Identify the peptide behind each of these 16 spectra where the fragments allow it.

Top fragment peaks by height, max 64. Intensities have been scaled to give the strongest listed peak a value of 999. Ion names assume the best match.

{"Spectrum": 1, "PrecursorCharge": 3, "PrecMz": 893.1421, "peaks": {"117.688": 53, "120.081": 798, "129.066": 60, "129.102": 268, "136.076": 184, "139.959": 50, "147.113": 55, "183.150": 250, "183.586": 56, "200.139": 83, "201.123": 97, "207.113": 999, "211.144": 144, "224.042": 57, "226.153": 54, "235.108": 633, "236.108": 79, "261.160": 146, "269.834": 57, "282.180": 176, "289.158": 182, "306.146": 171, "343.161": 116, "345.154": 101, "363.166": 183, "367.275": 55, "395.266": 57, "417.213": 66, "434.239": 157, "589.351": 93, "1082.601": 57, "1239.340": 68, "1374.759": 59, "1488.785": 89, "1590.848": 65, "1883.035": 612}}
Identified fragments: y1 +K 147.113 | y5 589.351 | y12 1374.759 | y13 +N 1488.785 | y17 1883.035 | b2 +SF 235.108 | b3 +A 306.146 | b4 +G 363.166 | y1-H2O 129.102 | b4-H2O 345.154 | a2 207.113 | internal AG 129.066 | internal PI-CO 183.150 | internal TV 201.123 | internal PI 211.144 | internal PIA 282.180 | internal AGVD 343.161 | internal PIAL 395.266 | F immonium 120.081
Interpretation: SFAGVDAFPIALNTNDVDKIVE[Methyl]TVK
Confidence: 30%
Not ruled out: -

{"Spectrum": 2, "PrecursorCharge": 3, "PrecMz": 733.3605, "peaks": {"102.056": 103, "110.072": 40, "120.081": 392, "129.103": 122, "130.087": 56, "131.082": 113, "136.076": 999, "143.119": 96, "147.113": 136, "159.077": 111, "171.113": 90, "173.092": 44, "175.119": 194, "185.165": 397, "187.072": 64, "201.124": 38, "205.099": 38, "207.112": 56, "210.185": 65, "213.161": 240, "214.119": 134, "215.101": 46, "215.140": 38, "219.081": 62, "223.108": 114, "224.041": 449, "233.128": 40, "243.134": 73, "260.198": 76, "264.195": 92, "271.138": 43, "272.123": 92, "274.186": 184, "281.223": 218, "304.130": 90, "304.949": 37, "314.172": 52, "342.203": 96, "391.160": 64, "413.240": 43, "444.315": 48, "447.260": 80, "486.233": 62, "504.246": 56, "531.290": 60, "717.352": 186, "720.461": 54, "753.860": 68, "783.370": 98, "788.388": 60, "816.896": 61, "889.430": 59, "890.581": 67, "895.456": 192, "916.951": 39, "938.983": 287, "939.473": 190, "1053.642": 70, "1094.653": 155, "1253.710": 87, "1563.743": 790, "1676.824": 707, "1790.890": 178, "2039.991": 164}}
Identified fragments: no ion series assigned
Interpretation: not identified

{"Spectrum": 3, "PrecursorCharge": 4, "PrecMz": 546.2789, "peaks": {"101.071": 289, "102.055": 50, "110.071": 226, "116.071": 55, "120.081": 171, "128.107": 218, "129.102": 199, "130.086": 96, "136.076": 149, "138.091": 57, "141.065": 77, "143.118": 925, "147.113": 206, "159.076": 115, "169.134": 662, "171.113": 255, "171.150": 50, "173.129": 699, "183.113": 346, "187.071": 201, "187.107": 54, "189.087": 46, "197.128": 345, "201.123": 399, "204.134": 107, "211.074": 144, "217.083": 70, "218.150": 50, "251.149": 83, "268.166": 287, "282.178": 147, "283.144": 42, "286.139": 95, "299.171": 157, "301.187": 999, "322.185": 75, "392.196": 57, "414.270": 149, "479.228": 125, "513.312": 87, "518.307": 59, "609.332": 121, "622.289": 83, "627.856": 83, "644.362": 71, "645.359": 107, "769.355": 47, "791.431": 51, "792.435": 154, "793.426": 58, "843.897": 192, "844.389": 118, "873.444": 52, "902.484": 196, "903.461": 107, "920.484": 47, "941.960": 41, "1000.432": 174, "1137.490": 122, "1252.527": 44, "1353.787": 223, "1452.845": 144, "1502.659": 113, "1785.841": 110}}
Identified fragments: y1 +K 147.113 | y2 +A 218.150 | y3 +C[+71.0371] 392.196 | y4 +S 479.228 | y5 +E[+14.0157] 622.289 | y6 +F 769.355 | y9 +GSS 1000.432 | y10 +H 1137.490 | y11 +D 1252.527 | y13 +HL 1502.659 | y15++ +AI 843.897 | y17++ +PV 941.960 | b2 +VT 201.123 | y1-H2O 129.102 | y1-NH3 130.086 | b2-H2O 183.113 | b3-H2O 282.178 | a2 173.129 | internal PVA 268.166 | internal AIH 322.185 | internal PVAIH 518.307 | H immonium 110.071 | F immonium 120.081
Interpretation: VTVPVAIHLDHGSSFE[+14.0157]SC[+71.0371]AK
Confidence: 40%
Not ruled out: -

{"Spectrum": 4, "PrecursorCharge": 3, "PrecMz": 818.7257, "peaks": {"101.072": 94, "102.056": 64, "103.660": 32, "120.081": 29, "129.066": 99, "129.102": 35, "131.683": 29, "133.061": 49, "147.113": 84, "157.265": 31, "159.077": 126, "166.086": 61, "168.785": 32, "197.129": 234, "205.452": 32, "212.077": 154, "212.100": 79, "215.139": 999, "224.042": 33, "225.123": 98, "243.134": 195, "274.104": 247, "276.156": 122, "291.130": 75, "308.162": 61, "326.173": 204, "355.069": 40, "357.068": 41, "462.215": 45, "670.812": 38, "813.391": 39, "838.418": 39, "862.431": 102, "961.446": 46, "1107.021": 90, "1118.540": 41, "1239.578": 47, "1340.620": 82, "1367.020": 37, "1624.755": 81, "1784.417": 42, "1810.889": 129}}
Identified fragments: y1 +K 147.113 | y2 +E 276.156 | y4 +GE 462.215 | y7 +RE[Methyl]T 862.431 | y10 +YVD 1239.578 | y11 +T 1340.620 | y11++ 670.812 | y14 +NGI 1624.755 | y16 +SV 1810.889 | b2 +EI 243.134 | y1-H2O 129.102 | y17-NH3++ 961.446 | b2-H2O 225.123 | b3-H2O 326.173 | a1 102.056 | a2 215.139 | internal TG 159.077 | internal TGD 274.104 | Q immonium 101.072
Interpretation: EITGDQSVNGITYVDRE[Methyl]TGEEK
Confidence: 15%
Not ruled out: EITGDQSVNGITYVDR[Methyl]ETGEEK (15%); EITGDQSVNGITYVD[Methyl]RETGEEK (5%)

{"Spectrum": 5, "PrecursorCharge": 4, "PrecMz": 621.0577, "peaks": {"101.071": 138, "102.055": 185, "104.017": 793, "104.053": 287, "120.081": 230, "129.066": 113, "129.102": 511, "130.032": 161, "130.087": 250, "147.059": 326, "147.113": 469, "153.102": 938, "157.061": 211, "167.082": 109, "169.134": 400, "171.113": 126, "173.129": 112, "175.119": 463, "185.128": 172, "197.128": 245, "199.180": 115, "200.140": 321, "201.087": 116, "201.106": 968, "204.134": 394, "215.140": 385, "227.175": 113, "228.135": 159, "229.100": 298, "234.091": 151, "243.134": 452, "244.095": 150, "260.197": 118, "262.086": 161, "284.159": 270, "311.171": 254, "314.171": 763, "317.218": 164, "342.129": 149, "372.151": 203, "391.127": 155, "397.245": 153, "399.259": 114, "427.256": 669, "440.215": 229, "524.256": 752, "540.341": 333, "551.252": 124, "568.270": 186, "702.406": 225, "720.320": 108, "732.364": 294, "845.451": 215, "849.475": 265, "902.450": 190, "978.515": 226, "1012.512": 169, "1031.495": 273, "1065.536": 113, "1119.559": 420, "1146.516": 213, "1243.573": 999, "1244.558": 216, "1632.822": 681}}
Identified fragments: y1 +R 175.119 | y4 +PHD 524.256 | y7 +SYK 902.450 | y8 +E 1031.495 | y9 +N[Deamidated] 1146.516 | y10 +P 1243.573 | b2 +IE 243.134 | b3 +A 314.171 | b4 +L 427.256 | b5 +L 540.341 | a2 215.140 | a4 399.259 | internal PVN 311.171 | internal PN[Deamidated]E 342.129 | internal NEQ 372.151 | internal PVNE 440.215 | internal PVNEQ 568.270 | internal PN[Deamidated]ESYK 720.320 | Q immonium 101.071 | E immonium 102.055 | M immonium 104.053
Interpretation: IEALLPVNEQMPN[Deamidated]ESYKPHDR
Confidence: 98%
Not ruled out: -
Modified residues: deamidation on N13; Molecular formula: C108H169N29O36S; Intensity explained: 38%; Protein: Transcription termination/antitermination protein NusA (nusA, P32727); Residues: 157-177; Taxon: Bacillus subtilis

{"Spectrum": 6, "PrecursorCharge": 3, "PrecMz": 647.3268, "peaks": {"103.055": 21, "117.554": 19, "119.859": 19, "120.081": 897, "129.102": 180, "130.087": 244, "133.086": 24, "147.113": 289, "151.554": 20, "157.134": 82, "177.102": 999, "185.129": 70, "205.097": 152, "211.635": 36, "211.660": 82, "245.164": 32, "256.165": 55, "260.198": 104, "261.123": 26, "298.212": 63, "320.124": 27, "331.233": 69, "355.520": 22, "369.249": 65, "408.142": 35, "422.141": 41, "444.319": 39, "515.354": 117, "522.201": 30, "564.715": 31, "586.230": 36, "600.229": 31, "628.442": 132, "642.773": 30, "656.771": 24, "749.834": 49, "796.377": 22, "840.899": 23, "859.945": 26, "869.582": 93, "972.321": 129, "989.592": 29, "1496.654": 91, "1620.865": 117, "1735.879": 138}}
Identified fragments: y1 +K 147.113 | y2 +L 260.198 | y3 +A 331.233 | y4 +L 444.319 | y5 +A 515.354 | y6 +I 628.442 | y9 +GAI 869.582 | y16 1620.865 | y17 +D 1735.879 | b2 +GF 205.097 | b3 +D 320.124 | b9 972.321 | b15 1496.654 | y1-H2O 129.102 | y1-NH3 130.087 | a2 177.102 | internal AL-CO 157.134 | internal AL 185.129 | internal ALA 256.165 | internal AII 298.212 | internal AIIA 369.249 | F immonium 120.081
Interpretation: GFDGDALEEVGAIIALALK with a calcium ion in place of two protons (+37.947 Da) (unlocalised)
Confidence: 90%
Not ruled out: -
Protein: Serine hydroxymethyltransferase (glyA, P39148); Residues: 367-385; Taxon: Bacillus subtilis

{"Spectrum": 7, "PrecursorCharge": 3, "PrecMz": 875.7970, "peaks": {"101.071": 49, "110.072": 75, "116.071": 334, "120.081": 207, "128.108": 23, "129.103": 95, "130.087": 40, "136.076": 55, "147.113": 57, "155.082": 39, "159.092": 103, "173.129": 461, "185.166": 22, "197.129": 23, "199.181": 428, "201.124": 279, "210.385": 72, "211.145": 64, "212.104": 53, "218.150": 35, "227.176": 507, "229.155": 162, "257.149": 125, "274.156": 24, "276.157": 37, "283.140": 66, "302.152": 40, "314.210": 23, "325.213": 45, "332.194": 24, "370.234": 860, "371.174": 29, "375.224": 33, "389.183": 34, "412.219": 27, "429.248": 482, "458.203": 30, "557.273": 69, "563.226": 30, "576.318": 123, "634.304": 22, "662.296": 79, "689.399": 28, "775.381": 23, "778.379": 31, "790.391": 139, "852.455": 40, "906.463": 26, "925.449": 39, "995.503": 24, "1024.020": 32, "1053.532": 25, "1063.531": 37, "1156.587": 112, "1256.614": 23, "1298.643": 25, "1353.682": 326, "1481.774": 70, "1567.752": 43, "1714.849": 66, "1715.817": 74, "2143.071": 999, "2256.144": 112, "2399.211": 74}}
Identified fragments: y1 +K 147.113 | y2 +A 218.150 | y3 +N 332.194 | y4 +P 429.248 | y5 +F 576.318 | y6 +L 689.399 | y7 +Y 852.455 | y11 1256.614 | y12 +P 1353.682 | y13 +K 1481.774 | y19 2143.071 | y20 +I 2256.144 | y21 +E[+14.0157] 2399.211 | b2 +LI 227.176 | b3 +E[+14.0157] 370.234 | y1-H2O 129.103 | y1-NH3 130.087 | y2-NH3 201.124 | y4-NH3 412.219 | y9-NH3 1053.532 | y19-NH3++ 1063.531 | a2 199.181 | internal PG 155.082 | internal IP 211.145 | internal PN 212.104 | internal IE[+14.0157]-CO 229.155 | internal IE[+14.0157] 257.149 | internal PNA 283.140 | internal PGF 302.152 | internal PGFS 389.183 | internal PGFSC[+71.0371] 563.226 | internal PGFSC[+71.0371]V 662.296 | F immonium 120.081 | Y immonium 136.076
Interpretation: LIE[+14.0157]IPGFSC[+71.0371]VKPEGAFYLFPNAK
Confidence: 40%
Not ruled out: -

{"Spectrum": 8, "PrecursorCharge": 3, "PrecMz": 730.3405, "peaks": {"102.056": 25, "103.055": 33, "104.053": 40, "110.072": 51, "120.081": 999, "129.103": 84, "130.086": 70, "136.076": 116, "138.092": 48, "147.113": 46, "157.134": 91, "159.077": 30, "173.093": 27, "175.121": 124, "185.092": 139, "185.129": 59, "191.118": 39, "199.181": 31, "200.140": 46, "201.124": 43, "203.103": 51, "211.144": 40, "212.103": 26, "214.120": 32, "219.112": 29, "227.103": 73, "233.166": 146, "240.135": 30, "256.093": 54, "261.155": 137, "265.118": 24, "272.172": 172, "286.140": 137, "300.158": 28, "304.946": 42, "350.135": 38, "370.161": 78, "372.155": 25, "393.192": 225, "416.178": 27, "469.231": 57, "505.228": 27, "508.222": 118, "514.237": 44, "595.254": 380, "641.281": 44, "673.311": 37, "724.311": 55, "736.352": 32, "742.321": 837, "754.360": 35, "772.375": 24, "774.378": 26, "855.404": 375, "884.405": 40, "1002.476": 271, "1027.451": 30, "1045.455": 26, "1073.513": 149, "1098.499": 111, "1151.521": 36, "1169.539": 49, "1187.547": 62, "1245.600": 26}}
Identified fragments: y1 +R 175.121 | y3 +MS 393.192 | y4 +D 508.222 | y5 +S 595.254 | y6 +F 742.321 | y7 +L 855.404 | y8 +F 1002.476 | y9 +A 1073.513 | y11 +TA 1245.600 | b2 +TT 203.103 | b6 673.311 | b7 +V 772.375 | b12 1187.547 | y6-H2O 724.311 | b2-H2O 185.092 | b3-H2O 286.140 | b7-H2O 754.360 | b11-H2O 1098.499 | b12-H2O 1169.539 | internal TA 173.093 | internal AF-CO 191.118 | internal AF 219.112 | internal TTP 300.158 | internal FSD 350.135 | internal PE[Methyl]E 370.161 | internal PE[Methyl]EV 469.231 | internal PE[Methyl]EVGD 641.281 | E immonium 102.056 | M immonium 104.053 | F immonium 120.081
Interpretation: TTTPE[Methyl]EVGDTAAFLFSDMSR
Confidence: 45%
Not ruled out: TTTPEE[Methyl]VGDTAAFLFSDMSR (45%)
Protein: Enoyl-[acyl-carrier-protein] reductase [NADH] FabI (fabI, P54616); Residues: 221-240; Taxon: Bacillus subtilis

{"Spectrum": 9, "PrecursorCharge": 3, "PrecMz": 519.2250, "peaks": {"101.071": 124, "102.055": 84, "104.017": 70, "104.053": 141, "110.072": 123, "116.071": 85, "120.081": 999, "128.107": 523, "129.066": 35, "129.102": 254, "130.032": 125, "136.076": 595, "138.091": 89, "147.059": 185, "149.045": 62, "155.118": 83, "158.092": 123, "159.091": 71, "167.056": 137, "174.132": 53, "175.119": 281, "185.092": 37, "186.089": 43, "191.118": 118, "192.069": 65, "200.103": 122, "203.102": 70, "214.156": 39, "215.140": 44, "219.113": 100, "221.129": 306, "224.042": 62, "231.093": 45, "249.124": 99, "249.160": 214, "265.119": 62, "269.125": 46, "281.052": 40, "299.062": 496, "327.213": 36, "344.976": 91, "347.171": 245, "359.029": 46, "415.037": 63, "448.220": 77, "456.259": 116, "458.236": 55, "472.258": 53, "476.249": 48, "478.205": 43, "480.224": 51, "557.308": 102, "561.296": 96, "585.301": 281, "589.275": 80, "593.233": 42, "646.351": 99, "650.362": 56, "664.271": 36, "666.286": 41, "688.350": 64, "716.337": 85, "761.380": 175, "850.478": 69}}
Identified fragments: y1 +R 175.119 | y3 +SW[+31.9898] 480.224 | y5 +AD 666.286 | b3 +RGL 327.213 | b4 +E 456.259 | b5 +E 585.301 | b6 +M 716.337 | y1-NH3 158.092 | a5 557.308 | a6 688.350 | E immonium 102.055 | M immonium 104.053 | W immonium 159.091
Interpretation: RGLEEMC[+71.0371]ADSW[+31.9898]R
Confidence: 40%
Not ruled out: -

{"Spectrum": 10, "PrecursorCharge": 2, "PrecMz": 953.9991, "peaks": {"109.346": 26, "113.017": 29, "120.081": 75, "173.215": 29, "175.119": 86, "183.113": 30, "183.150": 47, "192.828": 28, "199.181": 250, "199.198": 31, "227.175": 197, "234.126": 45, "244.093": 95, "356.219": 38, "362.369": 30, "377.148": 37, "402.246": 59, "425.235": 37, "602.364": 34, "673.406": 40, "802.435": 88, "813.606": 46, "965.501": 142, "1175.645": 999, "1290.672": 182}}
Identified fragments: no ion series assigned
Interpretation: no peptide assigned

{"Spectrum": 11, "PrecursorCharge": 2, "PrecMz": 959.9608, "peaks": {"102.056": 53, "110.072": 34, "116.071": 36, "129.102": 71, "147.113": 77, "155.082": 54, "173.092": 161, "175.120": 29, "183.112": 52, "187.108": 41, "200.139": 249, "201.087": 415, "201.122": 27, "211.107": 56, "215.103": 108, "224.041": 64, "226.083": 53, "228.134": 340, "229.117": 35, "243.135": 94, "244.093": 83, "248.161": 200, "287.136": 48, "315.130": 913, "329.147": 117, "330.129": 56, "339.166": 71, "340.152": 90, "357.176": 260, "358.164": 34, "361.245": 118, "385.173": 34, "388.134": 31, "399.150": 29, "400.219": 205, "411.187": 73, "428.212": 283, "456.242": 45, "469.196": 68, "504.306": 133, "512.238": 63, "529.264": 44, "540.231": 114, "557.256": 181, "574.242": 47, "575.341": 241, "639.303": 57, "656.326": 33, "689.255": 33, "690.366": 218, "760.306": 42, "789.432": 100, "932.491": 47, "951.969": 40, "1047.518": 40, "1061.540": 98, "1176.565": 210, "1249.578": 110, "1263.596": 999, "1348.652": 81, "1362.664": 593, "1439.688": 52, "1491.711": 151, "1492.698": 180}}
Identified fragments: y1 +K 147.113 | y2 +T 248.161 | y3 +L 361.245 | y4 +E[Methyl] 504.306 | y5 +A 575.341 | y6 +D 690.366 | y7 +V 789.432 | y8 +E[Methyl] 932.491 | y9 +E 1061.540 | y10 +D 1176.565 | y11 +S 1263.596 | y12 +V 1362.664 | y13 +E 1491.711 | b2 +AE 201.087 | b3 +N 315.130 | b4 +L 428.212 | b5 +E 557.256 | b6 +V 656.326 | y1-H2O 129.102 | b4-NH3 411.187 | b5-NH3 540.231 | b6-NH3 639.303 | a2 173.092 | a3 287.136 | a4 400.219 | a5 529.264 | internal VS 187.108 | internal NL-CO 200.139 | internal EV-CO 201.122 | internal EV-H2O 211.107 | internal VD 215.103 | internal EN-H2O 226.083 | internal NL 228.134 | internal EV 229.117 | internal LE 243.135 | internal EN 244.093 | internal DAE[Methyl] 330.129 | internal ENL-H2O 339.166 | internal E[Methyl]VD-H2O 340.152 | internal ENL 357.176 | internal E[Methyl]VD 358.164 | internal DEE[Methyl] 388.134 | E immonium 102.056
Interpretation: AENLEVSDEE[Methyl]VDAE[Methyl]LTK
Confidence: 85%
Not ruled out: -
Modified residues: methylation on E10 and methylation on E14; Molecular formula: C80H131N19O35; Intensity explained: 86%; Protein: Trigger factor (tig, P80698); Residues: 369-385; Taxon: Bacillus subtilis

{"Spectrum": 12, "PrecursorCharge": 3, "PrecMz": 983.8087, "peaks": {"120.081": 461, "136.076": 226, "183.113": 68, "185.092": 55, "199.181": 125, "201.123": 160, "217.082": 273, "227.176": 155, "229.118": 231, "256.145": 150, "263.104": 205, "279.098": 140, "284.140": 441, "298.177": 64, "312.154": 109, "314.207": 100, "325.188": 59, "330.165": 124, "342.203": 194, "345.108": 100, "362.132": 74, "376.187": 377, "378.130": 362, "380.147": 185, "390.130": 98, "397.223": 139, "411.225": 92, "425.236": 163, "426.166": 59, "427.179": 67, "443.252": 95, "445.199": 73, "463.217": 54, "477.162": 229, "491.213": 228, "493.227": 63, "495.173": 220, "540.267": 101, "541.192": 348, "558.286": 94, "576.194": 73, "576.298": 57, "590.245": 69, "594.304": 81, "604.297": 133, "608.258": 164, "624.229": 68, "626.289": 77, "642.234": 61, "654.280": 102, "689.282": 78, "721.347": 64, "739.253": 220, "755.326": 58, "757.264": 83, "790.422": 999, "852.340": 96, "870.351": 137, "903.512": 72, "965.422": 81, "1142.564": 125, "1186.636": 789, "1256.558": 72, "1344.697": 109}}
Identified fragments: y5 594.304 | y7 +PV 790.422 | y8 +I 903.512 | y10 +PW 1186.636 | y12 +GT 1344.697 | b3 +TPV 298.177 | b12 1256.558 | internal PVQ 325.188 | internal PWI 397.223 | F immonium 120.081 | Y immonium 136.076
Interpretation: TPVQWDATENGGFTTGTPWIPVAGNYR[Methyl]
Confidence: 35%
Not ruled out: -

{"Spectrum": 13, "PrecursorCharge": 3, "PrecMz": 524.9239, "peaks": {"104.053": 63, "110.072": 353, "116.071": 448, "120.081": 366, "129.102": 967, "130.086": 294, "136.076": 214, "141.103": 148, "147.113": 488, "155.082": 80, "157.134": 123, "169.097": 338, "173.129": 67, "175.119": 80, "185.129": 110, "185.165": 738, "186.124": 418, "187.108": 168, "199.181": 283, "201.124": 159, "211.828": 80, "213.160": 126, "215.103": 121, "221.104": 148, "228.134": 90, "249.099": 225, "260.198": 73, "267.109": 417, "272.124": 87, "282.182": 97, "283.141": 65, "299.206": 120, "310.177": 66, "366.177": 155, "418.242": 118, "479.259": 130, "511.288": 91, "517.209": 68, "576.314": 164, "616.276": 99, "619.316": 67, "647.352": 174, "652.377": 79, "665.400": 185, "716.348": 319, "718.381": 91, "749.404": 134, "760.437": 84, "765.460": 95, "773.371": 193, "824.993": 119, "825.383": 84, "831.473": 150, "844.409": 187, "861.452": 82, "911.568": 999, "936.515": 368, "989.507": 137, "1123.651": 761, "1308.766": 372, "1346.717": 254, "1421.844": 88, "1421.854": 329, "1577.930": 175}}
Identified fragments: y1 +K 147.113 | y6 716.348 | y7 +G 773.371 | y8 +A 844.409 | b5 517.209 | b6 +V 616.276 | y1-H2O 129.102 | y1-NH3 130.086 | M immonium 104.053
Interpretation: MAAQDVLAGPEAE[Methyl]EK
Confidence: 15%
Not ruled out: MAAQDVLAGPE[Methyl]AEEK (15%); MAAQDVLAGPEAEE[Methyl]K (15%)

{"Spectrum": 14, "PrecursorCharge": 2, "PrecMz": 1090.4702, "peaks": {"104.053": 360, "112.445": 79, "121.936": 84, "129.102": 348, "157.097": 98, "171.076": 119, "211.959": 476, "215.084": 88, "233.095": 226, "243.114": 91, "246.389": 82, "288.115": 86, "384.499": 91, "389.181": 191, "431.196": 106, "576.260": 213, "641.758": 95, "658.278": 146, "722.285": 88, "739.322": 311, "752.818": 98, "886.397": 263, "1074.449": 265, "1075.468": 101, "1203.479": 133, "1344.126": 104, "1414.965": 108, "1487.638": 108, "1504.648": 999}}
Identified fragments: no ion series assigned
Interpretation: no reliable match

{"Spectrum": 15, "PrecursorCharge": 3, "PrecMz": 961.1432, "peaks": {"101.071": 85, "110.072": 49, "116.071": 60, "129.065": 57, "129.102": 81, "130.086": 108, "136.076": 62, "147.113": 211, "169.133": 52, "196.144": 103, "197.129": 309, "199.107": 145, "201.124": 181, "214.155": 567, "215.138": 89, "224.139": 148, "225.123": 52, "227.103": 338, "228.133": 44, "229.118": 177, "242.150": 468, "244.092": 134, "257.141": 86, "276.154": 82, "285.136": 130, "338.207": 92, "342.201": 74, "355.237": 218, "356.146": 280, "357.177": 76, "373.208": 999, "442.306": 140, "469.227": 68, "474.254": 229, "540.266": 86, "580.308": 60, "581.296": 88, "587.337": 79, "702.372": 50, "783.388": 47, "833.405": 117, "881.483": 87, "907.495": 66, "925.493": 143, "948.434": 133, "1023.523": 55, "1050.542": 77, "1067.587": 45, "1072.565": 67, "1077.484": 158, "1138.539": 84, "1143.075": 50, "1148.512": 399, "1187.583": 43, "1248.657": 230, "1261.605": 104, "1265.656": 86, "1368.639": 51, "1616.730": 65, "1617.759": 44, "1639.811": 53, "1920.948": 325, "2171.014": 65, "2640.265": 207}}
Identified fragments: y1 +K 147.113 | y2 +E 276.154 | y3 +P 373.208 | y4 +T 474.254 | y5 +L 587.337 | y6 +D 702.372 | y7 +M 833.405 | y8 +D 948.434 | y9 +E 1077.484 | y10 +A 1148.512 | y11 +I 1261.605 | y14 +PEE 1616.730 | y19 2171.014 | y23 2640.265 | b2 +QL 242.150 | b3 +L 355.237 | b9 1067.587 | y1-H2O 129.102 | y1-NH3 130.086 | y4-NH3++ 229.118 | b2-H2O 224.139 | b2-NH3 225.123 | b3-NH3 338.207 | b5-H2O 580.308 | b5-NH3 581.296 | b8-NH3 907.495 | b9-NH3 1050.542 | b11-NH3 1248.657 | a1 101.071 | a2 214.155 | internal LT-H2O 197.129 | internal PT 199.107 | internal LT 215.138 | internal PE 227.103 | internal QD 244.092 | internal PEE 356.146 | internal LQD 357.177 | internal PEEI 469.227 | internal PEEIA 540.266
Interpretation: QLLQDLGRE[Methyl]PTPEEIAEDMDLTPEK
Confidence: 75%
Not ruled out: QLLQDLGR[Methyl]EPTPEEIAEDMDLTPEK (15%)
Protein: RNA polymerase sigma factor SigA (sigA, P06224); Residues: 228-252; Taxon: Bacillus subtilis

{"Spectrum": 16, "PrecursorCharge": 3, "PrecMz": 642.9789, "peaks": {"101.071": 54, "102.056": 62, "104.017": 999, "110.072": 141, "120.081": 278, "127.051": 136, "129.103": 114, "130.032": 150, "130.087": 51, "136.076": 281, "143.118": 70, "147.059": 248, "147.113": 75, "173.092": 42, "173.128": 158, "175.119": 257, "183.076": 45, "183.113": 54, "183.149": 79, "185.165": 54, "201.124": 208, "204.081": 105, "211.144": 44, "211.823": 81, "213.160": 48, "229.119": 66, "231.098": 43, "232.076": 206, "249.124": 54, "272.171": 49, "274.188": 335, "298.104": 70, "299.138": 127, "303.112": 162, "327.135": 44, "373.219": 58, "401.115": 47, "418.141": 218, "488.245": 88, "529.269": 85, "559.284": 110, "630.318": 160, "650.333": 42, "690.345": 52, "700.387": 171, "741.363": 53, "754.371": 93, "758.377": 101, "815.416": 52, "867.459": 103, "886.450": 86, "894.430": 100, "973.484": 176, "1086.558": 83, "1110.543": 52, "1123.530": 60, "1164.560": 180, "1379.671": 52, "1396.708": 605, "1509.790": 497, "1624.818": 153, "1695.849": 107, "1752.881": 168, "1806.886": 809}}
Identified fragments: no ion series assigned
Interpretation: not identified

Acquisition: The sample originates from Bacillus subtilis subsp. subtilis str. 168. Cleaved with trypsin. The instrument was Q Exactive.